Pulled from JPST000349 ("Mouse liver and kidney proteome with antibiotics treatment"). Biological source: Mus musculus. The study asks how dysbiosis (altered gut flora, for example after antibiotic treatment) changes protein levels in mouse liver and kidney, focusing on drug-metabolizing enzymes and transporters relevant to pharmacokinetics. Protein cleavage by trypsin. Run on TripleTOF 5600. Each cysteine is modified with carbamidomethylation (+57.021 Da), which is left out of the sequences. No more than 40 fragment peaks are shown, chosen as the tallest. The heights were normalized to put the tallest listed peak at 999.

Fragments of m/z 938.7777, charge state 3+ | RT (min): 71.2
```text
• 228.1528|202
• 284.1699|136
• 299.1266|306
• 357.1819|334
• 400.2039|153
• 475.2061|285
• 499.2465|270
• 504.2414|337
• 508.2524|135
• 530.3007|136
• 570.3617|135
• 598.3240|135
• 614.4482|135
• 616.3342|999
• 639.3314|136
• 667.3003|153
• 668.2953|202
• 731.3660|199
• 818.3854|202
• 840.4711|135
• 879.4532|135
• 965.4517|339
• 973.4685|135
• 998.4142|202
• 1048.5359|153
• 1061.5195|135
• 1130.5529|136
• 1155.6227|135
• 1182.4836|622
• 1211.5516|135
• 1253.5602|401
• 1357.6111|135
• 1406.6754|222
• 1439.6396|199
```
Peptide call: NLEFYPSNLSPLWAGCFSDPSVADK (good)
Mods: only the fixed ones; Elemental formula: C128H184N30O40S; Theoretical neutral mass: 2813.3007 Da; Precursor error: +3.8 ppm; Intensity explained: 46%; Protein's organism: Mus musculus; Residues whose order the peaks leave open: N1-E3, P6-N8, L9-L12, A14-F17, P20-K25
Identified fragments:
* 616.3342 = y6
* 731.3660 = y7
* 818.3854 = y8
* 1253.5602 = y12
* 1439.6396 = y13
* 357.1819 = b3
* 504.2414 = b4
* 667.3003 = b5
* 965.4517 = b8
* 598.3240 = y6-H2O
* 973.4685 = y18-H2O 2+
* 1061.5195 = b9-NH3